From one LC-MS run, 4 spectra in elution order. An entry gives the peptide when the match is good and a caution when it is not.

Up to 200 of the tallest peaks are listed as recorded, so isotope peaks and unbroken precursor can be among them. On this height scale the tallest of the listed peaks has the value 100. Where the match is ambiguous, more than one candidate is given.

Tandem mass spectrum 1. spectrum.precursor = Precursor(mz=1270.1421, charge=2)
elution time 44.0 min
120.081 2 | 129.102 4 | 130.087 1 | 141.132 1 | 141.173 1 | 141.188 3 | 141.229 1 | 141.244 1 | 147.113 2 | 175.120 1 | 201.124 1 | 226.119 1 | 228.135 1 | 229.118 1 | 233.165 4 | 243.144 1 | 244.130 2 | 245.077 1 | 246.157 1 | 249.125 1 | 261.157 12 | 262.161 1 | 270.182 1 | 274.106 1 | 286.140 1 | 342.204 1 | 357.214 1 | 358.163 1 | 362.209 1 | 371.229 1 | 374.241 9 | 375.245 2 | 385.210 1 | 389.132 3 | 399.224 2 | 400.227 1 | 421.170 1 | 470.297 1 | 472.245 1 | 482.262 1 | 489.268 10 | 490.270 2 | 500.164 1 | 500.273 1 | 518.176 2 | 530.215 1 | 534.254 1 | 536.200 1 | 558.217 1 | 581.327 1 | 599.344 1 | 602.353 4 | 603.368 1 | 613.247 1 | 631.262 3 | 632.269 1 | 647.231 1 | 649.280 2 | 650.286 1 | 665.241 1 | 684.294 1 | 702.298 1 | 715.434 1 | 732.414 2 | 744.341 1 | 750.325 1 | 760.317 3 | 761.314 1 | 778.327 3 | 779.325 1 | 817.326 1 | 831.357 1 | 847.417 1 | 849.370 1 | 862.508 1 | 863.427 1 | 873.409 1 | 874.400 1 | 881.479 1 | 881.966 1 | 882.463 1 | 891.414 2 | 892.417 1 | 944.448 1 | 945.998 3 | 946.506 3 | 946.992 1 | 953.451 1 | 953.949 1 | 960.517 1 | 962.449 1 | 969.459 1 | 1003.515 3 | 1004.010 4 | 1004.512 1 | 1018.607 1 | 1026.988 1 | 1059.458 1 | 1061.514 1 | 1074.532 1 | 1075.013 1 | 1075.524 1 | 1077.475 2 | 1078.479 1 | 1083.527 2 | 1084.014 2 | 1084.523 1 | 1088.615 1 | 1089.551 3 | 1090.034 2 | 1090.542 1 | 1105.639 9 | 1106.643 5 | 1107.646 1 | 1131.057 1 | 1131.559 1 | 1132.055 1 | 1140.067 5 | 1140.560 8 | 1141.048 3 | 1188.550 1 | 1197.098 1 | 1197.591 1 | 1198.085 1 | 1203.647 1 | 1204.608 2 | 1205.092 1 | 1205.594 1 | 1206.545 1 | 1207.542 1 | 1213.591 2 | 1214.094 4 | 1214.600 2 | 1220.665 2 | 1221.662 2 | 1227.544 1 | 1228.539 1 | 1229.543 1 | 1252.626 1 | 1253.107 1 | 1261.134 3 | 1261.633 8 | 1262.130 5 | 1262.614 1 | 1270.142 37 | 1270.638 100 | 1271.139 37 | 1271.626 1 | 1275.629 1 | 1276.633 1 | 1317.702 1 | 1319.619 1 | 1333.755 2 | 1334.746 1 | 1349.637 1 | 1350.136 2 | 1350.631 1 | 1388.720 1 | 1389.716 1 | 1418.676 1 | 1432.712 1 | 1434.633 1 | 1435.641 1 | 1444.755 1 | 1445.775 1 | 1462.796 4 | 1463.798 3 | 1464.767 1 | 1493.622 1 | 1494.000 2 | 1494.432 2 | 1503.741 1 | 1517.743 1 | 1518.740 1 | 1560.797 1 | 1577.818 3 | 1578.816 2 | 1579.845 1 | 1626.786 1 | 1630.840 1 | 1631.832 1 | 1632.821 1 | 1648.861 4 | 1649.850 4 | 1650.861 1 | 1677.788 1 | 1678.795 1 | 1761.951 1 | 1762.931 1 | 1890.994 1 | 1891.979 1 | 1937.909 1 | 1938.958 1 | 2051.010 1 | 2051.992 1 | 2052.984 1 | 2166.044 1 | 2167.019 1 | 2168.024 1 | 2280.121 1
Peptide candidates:
1) IFTGDDELADELDSRFLIDINK	very strong
Modified residues: none
Precursor error: +8.1 ppm
Intensity explained: 80%
Residues the ladder does not order: G4-D5
Annotated peaks: imm F at 120.081 | y1-H2O at 129.102 | y1-NH3 at 130.087 | y1 at 147.113 | internal LD-CO at 201.124 | internal IN at 228.135 | internal LD at 229.118 | a2 at 233.165 | y2-H2O at 243.144 | y2-NH3 at 244.130 | internal DE at 245.077 | internal FT at 249.125 | b2 at 261.157 | b2 M+1 at 262.161 | internal TGD at 274.106 | internal LID at 342.204 | y3-NH3 at 357.214 | internal DEL at 358.163 | b3 at 362.209 | y3 at 374.241 | y3 M+1 at 375.245 | internal TGDD at 389.132 | internal FTGD at 421.170 | y4-NH3 at 472.245 | y4 at 489.268 | y4 M+1 at 490.270 | b5 at 534.254 | y5 at 602.353 | b6 at 649.280 | b6 M+1 at 650.286 | y6 at 715.434 | b7-H2O at 760.317 | b7-H2O M+1 at 761.314 | b7 at 778.327 | b7 M+1 at 779.325 | y7 at 862.508 | b8-H2O at 873.409 | y15²⁺ at 881.479 | b8 at 891.414 | b8 M+1 at 892.417 | b9-H2O at 944.448 | y16²⁺ at 945.998 | y16²⁺ M+1 at 946.506 | b9 at 962.449 | b17²⁺ at 969.459 | y17²⁺ at 1003.515 | y17²⁺ M+1 at 1004.010 | y17²⁺ M+2 at 1004.512 | y8 at 1018.607 | b10-H2O at 1059.458 | b19-NH3²⁺ at 1075.013 | b19-NH3²⁺ M+1 at 1075.524 | b10 at 1077.475 | b10 M+1 at 1078.479 | b19²⁺ at 1083.527 | y9-NH3 at 1088.615 | y19²⁺ at 1089.551 | y9 at 1105.639 | y9 M+1 at 1106.643 | y9 M+2 at 1107.646 | b20-H2O²⁺ at 1131.057 | b20-NH3²⁺ at 1131.559 | b20-NH3²⁺ M+1 at 1132.055 | b20²⁺ at 1140.067 | b20²⁺ M+1 at 1140.560 | b21²⁺ at 1197.098 | b21²⁺ M+1 at 1197.591 | b21²⁺ M+2 at 1198.085 | y10-NH3 at 1203.647 | y21-NH3²⁺ at 1205.092 | y21-NH3²⁺ M+1 at 1205.594 | y21²⁺ at 1213.591 | y21²⁺ M+1 at 1214.094 | y21²⁺ M+2 at 1214.600 | y10 at 1220.665 | y10 M+1 at 1221.662 | prec-H2O²⁺ at 1261.134 | prec-NH3²⁺ at 1261.633 | prec-NH3²⁺ M+1 at 1262.130 | prec²⁺ at 1270.142 | prec²⁺ M+1 at 1270.638 | prec²⁺ M+2 at 1271.139 | b12 at 1319.619 | y11 at 1333.755 | y11 M+1 at 1334.746 | b13 at 1434.633 | b13 M+1 at 1435.641 | y12-NH3 at 1445.775 | y12 at 1462.796 | y12 M+1 at 1463.798 | y13-NH3 at 1560.797 | y13 at 1577.818 | y13 M+1 at 1578.816 | y14-H2O at 1630.840 | y14-NH3 at 1631.832 | y14 at 1648.861 | y14 M+1 at 1649.850 | y14 M+2 at 1650.861 | b15 at 1677.788 | b15 M+1 at 1678.795 | y15 at 1761.951 | y16 at 1890.994 | b17 at 1937.909 | b18 at 2051.010 | b19 at 2166.044

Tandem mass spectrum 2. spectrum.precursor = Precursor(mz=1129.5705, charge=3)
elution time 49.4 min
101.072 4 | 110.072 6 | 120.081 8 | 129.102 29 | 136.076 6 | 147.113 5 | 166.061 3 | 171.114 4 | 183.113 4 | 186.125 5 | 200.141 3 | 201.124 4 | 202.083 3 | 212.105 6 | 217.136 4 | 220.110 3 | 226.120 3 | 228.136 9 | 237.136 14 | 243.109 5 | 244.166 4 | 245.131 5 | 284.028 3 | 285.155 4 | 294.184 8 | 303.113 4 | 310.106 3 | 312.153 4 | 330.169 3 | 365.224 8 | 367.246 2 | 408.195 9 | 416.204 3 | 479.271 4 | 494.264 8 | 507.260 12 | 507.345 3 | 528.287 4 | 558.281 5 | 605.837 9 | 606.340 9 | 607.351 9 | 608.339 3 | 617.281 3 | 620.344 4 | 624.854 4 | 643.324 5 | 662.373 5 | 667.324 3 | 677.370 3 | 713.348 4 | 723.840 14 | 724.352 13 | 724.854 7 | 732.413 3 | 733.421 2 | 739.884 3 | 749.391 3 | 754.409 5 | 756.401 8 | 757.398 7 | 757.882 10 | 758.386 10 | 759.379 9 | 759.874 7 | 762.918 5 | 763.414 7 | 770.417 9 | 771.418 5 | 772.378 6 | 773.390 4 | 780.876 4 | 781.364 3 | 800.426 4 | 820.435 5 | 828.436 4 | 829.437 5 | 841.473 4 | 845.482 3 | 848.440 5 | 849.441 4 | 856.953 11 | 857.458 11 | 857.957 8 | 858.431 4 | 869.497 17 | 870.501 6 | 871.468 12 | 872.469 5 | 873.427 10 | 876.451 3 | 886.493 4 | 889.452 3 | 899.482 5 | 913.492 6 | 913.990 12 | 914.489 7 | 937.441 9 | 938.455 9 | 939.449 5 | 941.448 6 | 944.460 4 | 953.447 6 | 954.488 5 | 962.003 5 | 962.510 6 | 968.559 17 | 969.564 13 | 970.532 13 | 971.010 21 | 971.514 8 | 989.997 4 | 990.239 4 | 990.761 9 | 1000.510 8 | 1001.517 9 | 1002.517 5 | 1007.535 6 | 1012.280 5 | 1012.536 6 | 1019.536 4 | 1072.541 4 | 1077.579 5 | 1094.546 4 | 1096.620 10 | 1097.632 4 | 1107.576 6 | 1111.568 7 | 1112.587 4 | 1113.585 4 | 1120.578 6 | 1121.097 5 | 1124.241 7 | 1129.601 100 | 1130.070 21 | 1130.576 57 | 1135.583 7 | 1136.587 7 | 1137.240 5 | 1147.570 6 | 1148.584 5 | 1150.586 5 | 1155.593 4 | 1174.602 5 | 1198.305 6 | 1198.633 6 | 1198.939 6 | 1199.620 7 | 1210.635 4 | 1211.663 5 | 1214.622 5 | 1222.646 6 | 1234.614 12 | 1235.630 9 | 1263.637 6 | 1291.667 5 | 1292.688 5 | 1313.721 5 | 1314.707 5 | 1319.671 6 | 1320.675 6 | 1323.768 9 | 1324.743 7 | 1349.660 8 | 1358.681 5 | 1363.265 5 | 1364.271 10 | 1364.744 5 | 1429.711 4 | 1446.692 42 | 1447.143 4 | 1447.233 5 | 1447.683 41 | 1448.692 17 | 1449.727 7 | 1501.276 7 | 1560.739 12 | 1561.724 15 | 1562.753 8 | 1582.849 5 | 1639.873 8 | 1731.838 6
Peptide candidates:
1) VHKYDLLVQNISNMGLNPDSFETYLEAFK isolated at M+1	moderate
2) VHKYDLLVENISNMGLNPDSFETYLEAFK	very weak
Annotated peaks under the best match: imm Q at 101.072 | imm H at 110.072 | imm F at 120.081 | y1-H2O at 129.102 | imm Y at 136.076 | y1 at 147.113 | y3²⁺ at 183.113 | b2 at 237.136 | y2 at 294.184 | internal NMG at 303.113 | b3 at 365.224 | y4 at 494.264 | b4 at 528.287 | b10²⁺ at 605.837 | b10²⁺ M+1 at 606.340 | y5 at 607.351 | b5 at 643.324 | b11²⁺ at 662.373 | y12²⁺ at 723.840 | b13-NH3²⁺ at 754.409 | b6 at 756.401 | b6 M+1 at 757.398 | b13²⁺ at 762.918 | b13²⁺ M+1 at 763.414 | y6 at 770.417 | y6 M+1 at 771.418 | y13²⁺ at 780.876 | b14²⁺ at 828.436 | b15-NH3²⁺ at 848.440 | b15²⁺ at 856.953 | b15²⁺ M+1 at 857.458 | b15²⁺ M+2 at 857.957 | b7 at 869.497 | b7 M+1 at 870.501 | y7 at 871.468 | y7 M+1 at 872.469 | b16²⁺ at 913.492 | b16²⁺ M+1 at 913.990 | b16²⁺ M+2 at 914.489 | b17-NH3²⁺ at 962.003 | b17-NH3²⁺ M+1 at 962.510 | b8 at 968.559 | b8 M+1 at 969.564 | b17²⁺ at 970.532 | y8 at 1000.510 | y8 M+1 at 1001.517 | y8 M+2 at 1002.517 | b9 at 1096.620 | b9 M+1 at 1097.632 | b20-NH3²⁺ at 1111.568 | y9 at 1147.570 | y10 at 1234.614 | b11 at 1323.768 | y11 at 1349.660 | y25²⁺ at 1429.711 | y12 at 1446.692 | y12 M+1 at 1447.683 | y12 M+2 at 1448.692 | y13 at 1560.739

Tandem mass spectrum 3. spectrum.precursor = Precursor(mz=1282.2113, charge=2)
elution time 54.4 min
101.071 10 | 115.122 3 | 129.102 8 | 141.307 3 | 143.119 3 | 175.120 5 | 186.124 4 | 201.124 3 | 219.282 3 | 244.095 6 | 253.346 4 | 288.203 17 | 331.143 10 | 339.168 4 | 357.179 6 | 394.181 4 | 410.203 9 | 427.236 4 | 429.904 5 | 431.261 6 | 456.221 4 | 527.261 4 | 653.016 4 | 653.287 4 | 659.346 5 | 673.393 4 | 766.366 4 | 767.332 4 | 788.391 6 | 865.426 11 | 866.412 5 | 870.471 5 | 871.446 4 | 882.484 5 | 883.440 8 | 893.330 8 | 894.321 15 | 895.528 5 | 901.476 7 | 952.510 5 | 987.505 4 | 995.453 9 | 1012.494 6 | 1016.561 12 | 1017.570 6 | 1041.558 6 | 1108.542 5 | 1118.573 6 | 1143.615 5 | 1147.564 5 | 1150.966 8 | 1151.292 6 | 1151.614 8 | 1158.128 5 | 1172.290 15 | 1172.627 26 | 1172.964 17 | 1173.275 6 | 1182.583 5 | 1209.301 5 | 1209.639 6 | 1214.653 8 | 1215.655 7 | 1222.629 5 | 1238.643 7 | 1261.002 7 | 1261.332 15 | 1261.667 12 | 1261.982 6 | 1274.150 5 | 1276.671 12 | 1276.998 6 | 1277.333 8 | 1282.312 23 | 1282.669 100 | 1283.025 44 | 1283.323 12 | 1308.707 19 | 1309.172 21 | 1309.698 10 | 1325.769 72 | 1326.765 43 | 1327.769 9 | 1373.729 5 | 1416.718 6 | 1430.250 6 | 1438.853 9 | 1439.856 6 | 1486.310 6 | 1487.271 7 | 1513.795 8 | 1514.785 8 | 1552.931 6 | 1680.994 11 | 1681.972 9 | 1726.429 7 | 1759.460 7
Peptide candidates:
1) ENLAQNNVELIPLVTIEELGLNK	strong
Modified residues: none
Precursor error: +6.8 ppm
Intensity explained: 30%
Residues the ladder does not order: E1-N2, A4-V8, P12-V14, T15-E17, E18-L19, G20-K23
Annotated peaks: imm Q at 101.071 | y1-H2O at 129.102 | b2 at 244.095 | b3-H2O at 339.168 | b3 at 357.179 | b4-H2O at 410.203 | y4 at 431.261 | internal QNNV at 456.221 | b6-NH3 at 653.287 | y6 at 673.393 | b7-H2O at 766.366 | b7-NH3 at 767.332 | b8-H2O at 865.426 | b8-NH3 at 866.412 | b8 at 883.440 | b9-NH3 at 995.453 | b9 at 1012.494 | y9 at 1016.561 | y9 M+1 at 1017.570 | b10-NH3 at 1108.542 | b11 at 1238.643 | y12 at 1325.769 | y12 M+1 at 1326.765 | y12 M+2 at 1327.769 | y13 at 1438.853 | y13 M+1 at 1439.856 | y15 at 1680.994

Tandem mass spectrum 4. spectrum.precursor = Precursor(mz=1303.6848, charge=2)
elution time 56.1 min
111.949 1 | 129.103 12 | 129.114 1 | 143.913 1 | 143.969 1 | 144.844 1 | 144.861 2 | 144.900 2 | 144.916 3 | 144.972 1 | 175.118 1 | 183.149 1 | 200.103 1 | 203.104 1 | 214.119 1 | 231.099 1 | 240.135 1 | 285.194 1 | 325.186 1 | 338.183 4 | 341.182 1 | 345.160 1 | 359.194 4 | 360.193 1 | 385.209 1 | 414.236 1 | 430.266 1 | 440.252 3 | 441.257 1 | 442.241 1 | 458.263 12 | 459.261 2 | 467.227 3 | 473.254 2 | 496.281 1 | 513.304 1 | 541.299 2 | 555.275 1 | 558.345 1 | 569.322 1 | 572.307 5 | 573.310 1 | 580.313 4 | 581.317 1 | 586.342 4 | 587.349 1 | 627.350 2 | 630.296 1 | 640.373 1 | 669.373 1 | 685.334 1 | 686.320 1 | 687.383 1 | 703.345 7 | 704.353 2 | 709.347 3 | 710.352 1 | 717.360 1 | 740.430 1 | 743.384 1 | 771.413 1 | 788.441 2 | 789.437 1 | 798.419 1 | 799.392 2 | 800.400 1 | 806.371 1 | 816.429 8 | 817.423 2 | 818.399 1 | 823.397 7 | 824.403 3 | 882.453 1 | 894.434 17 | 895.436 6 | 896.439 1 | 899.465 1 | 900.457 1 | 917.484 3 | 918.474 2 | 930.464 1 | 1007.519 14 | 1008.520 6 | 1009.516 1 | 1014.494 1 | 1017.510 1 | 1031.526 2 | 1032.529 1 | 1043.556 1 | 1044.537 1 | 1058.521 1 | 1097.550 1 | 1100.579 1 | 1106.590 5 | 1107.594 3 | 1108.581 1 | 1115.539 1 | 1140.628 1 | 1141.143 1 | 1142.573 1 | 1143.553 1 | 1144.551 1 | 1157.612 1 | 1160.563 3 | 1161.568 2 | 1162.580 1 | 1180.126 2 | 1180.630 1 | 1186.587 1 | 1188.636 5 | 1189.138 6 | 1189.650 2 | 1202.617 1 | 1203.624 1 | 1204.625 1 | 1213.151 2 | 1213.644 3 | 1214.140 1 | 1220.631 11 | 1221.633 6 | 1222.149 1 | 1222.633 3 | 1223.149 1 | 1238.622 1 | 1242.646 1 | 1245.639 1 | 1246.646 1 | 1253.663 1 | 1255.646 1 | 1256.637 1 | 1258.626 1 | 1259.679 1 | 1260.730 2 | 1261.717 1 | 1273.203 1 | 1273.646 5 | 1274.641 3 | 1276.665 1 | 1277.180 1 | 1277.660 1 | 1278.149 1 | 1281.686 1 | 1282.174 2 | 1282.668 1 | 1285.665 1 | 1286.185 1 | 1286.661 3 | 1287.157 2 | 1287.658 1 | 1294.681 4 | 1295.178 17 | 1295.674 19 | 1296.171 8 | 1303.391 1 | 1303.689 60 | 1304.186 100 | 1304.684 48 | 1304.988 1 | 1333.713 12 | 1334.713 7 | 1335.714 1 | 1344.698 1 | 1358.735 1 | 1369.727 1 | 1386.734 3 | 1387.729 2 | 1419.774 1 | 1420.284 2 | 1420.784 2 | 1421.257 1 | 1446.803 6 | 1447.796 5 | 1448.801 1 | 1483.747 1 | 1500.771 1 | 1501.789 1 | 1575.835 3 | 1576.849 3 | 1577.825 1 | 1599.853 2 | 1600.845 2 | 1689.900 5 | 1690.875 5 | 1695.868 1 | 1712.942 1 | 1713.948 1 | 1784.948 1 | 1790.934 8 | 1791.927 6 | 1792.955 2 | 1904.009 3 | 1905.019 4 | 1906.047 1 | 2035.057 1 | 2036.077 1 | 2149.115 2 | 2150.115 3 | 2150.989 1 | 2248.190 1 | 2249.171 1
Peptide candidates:
1) TEKVNMLTNEILNVIANELERY	very strong
Modified residues: none
Precursor error: +4.9 ppm
Intensity explained: 83%
Residues the ladder does not order: T1-E2
Annotated peaks: imm R at 129.114 | a2 at 203.104 | internal VN at 214.119 | b2 at 231.099 | y2 at 338.183 | b3-H2O at 341.182 | internal VNM at 345.160 | b3 at 359.194 | a4 at 430.266 | b4-H2O at 440.252 | b4-H2O M+1 at 441.257 | b4 at 458.263 | b4 M+1 at 459.261 | y3 at 467.227 | internal KVNM at 473.254 | b5-NH3 at 555.275 | b5 at 572.307 | b5 M+1 at 573.310 | y4 at 580.313 | y4 M+1 at 581.317 | b6-H2O at 685.334 | b6-NH3 at 686.320 | b6 at 703.345 | b6 M+1 at 704.353 | y5 at 709.347 | y5 M+1 at 710.352 | a7 at 788.441 | b7-H2O at 798.419 | y6-NH3 at 806.371 | b7 at 816.429 | y6 at 823.397 | y6 M+1 at 824.403 | y7 at 894.434 | y7 M+1 at 895.436 | y7 M+2 at 896.439 | b8-H2O at 899.465 | b8-NH3 at 900.457 | b8 at 917.484 | y8 at 1007.519 | y8 M+1 at 1008.520 | y8 M+2 at 1009.516 | b9-NH3 at 1014.494 | b9 at 1031.526 | b9 M+1 at 1032.529 | y9 at 1106.590 | y9 M+1 at 1107.594 | b10-NH3 at 1143.553 | b10-NH3 M+1 at 1144.551 | b10 at 1160.563 | b10 M+1 at 1161.568 | b10 M+2 at 1162.580 | y20-NH3²⁺ at 1180.126 | y20-NH3²⁺ M+1 at 1180.630 | y20²⁺ at 1188.636 | y20²⁺ M+1 at 1189.138 | y10-H2O at 1202.617 | b21²⁺ at 1213.151 | b21²⁺ M+1 at 1213.644 | b21²⁺ M+2 at 1214.140 | y10 at 1220.631 | y10 M+1 at 1221.633 | y10 M+2 at 1222.633 | b11-H2O at 1255.646 | b11-NH3 at 1256.637 | b11 at 1273.646 | b11 M+1 at 1274.641 | prec-H2O²⁺ at 1294.681 | prec-NH3²⁺ at 1295.178 | prec-NH3²⁺ M+1 at 1295.674 | prec-NH3²⁺ M+2 at 1296.171 | prec²⁺ at 1303.689 | prec²⁺ M+1 at 1304.186 | prec²⁺ M+2 at 1304.684 | y11 at 1333.713 | y11 M+1 at 1334.713 | y11 M+2 at 1335.714 | a12 at 1358.735 | b12-NH3 at 1369.727 | b12 at 1386.734 | b12 M+1 at 1387.729 | y12 at 1446.803 | y12 M+1 at 1447.796 | y12 M+2 at 1448.801 | b13-NH3 at 1483.747 | b13 at 1500.771 | y13 at 1575.835 | y13 M+1 at 1576.849 | b14 at 1599.853 | b14 M+1 at 1600.845 | y14 at 1689.900 | b15 at 1712.942 | b15 M+1 at 1713.948 | y15 at 1790.934 | y15 M+1 at 1791.927 | y16 at 1904.009 | y16 M+1 at 1905.019 | y17 at 2035.057 | y17 M+1 at 2036.077 | y18 at 2149.115 | y18 M+1 at 2150.115 | y19 at 2248.190

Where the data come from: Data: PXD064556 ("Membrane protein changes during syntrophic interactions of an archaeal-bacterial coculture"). The study covers Nitratidesulfovibrio vulgaris str. Hildenborough and Methanococcus maripaludis S2. Experimental condition: treatment: monoculture; material: whole cells; medium: CCMA medium, anaerobic, 37 °C; time: stationary phase. Peptides were generated by digestion with trypsin. These are HCD spectra acquired on Orbitrap Exploris 480.